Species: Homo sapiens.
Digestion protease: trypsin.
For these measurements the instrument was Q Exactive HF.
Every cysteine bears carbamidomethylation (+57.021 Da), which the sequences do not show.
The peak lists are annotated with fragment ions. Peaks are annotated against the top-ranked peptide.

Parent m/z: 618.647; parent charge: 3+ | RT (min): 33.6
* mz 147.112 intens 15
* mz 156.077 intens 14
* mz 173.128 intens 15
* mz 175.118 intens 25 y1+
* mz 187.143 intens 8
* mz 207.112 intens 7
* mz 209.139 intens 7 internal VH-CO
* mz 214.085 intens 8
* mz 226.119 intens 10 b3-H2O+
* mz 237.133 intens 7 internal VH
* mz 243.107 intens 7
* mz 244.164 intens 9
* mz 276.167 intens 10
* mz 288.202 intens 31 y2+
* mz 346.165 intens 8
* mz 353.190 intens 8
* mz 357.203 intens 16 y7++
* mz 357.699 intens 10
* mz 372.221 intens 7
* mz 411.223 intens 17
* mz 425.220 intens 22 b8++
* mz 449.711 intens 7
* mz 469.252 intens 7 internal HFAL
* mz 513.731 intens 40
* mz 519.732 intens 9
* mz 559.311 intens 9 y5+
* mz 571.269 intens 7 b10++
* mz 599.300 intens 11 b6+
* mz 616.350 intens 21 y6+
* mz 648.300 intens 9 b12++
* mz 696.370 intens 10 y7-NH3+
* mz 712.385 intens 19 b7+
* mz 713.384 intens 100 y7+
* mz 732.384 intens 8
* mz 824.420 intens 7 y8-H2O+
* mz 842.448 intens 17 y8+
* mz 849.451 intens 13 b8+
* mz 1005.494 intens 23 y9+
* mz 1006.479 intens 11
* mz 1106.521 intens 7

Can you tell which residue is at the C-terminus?
Residue: arginine (R).

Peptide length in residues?
It contains 17 residues.

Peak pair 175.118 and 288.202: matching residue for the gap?
The distance between the peaks is 113.084, which fits the residue mass of leucine or isoleucine (L/I), 113.084.

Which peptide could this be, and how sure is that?
GSVHFALHYEPGAAELR (prob. 99%)